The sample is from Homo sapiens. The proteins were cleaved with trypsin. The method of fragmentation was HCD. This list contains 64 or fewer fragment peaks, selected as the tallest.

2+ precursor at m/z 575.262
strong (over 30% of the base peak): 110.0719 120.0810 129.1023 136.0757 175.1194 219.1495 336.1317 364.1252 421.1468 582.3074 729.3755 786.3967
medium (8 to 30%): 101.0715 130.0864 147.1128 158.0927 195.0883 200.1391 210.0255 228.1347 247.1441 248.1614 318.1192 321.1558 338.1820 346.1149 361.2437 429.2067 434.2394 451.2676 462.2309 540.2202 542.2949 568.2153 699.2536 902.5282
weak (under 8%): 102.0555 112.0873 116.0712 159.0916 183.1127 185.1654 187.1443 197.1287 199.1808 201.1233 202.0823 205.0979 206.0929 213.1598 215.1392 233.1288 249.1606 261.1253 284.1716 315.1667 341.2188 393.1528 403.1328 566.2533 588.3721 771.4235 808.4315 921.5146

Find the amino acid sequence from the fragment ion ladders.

The precursor has m/z 575.262 and charge 2+, which gives a neutral mass of 1148.509 Da.

y series, C-terminal residue first, counted from water plus a proton (19.018):
y1 175.1194: +156.1016 = R
y2 338.1820: +163.0626 = Y
y3 451.2676: +113.0856 = L/I
y4 582.3074: +131.0398 = M
y5 729.3755: +147.0681 = F
y6 786.3967: +57.0212 = G
The whole peptide (MH+) lies 363.12 above the last y ion, matching a gap (residues unknown)

b series (read from the N-terminus; start 1.007, a proton):
b(n) 364.1252: +363.1179 = a gap (residues unknown)
b(n) 421.1468: +57.0216 = G
b(n) 568.2153: +147.0685 = F
b(n) 699.2536: +131.0383 = M
Final b -> MH+ less water: 432.25 = a gap (residues unknown)

That gives <gap 363.1179>GFMLYR; these steps do not settle the rest. L stands for leucine or isoleucine, which have the same mass.

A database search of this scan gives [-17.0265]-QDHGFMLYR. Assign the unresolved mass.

[-17.0265]-QDH accounts for the 363.1179 gap (calc. 363.118).
The whole peptide comes to 1148.507 Da, against 1148.509 measured.

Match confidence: 99%
Labelled peaks: imm Q (101.0715); imm H (110.0719); imm R-NH3 (112.0873); imm F (120.0810); imm Y (136.0757); y(1)-NH3 (158.0927); y(1) (175.1194); int. HG (195.0883); int. GF (205.0979); y(2)-NH3 (321.1558); a(3) (336.1317); y(2) (338.1820); b(3)-H2O (346.1149); b(3) (364.1252); a(4) (393.1528); b(4)-H2O (403.1328); b(4) (421.1468); y(3)-NH3 (434.2394); y(3) (451.2676); y(7) 2+ (462.2309); a(5) (540.2202); precursor-H2O 2+ (566.2533); b(5) (568.2153); y(4) (582.3074); b(6) (699.2536); y(5) (729.3755); y(6) (786.3967)